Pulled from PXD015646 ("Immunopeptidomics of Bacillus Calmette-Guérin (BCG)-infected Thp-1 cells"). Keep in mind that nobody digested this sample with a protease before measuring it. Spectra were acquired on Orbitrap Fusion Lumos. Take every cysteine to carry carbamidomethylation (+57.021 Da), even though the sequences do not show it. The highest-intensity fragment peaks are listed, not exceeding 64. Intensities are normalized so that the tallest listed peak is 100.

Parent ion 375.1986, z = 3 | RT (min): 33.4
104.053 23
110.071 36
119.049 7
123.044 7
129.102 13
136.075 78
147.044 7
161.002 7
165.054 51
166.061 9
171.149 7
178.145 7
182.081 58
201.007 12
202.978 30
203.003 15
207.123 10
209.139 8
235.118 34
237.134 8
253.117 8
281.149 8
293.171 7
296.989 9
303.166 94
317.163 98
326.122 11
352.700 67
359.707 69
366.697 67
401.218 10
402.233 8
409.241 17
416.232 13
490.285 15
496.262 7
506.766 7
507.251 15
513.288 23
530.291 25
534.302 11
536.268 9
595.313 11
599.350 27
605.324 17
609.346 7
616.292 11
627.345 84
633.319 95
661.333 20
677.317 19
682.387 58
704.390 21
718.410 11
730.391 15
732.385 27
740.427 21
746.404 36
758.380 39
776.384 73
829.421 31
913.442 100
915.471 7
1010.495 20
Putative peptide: LPHVRHMAY [confident, 99%]
Modifications: none
Chemical formula: C51H78N16O11S
Precursor error: -1.5 ppm
Share of listed intensity explained: 34%
Cleavages seen: 7 of 8
Precursor neutral mass: 1122.574 Da
Ions assigned:
182.081 → y1
253.117 → y2
677.317 → y5
776.384 → y6
913.442 → y7
1010.495 → y8
740.427 → b6
490.285 → internal PHVR
530.291 → internal HVRH
627.345 → internal PHVRH
758.380 → internal PHVRHM
104.053 → Imm-M
110.071 → Imm-H
136.075 → Imm-Y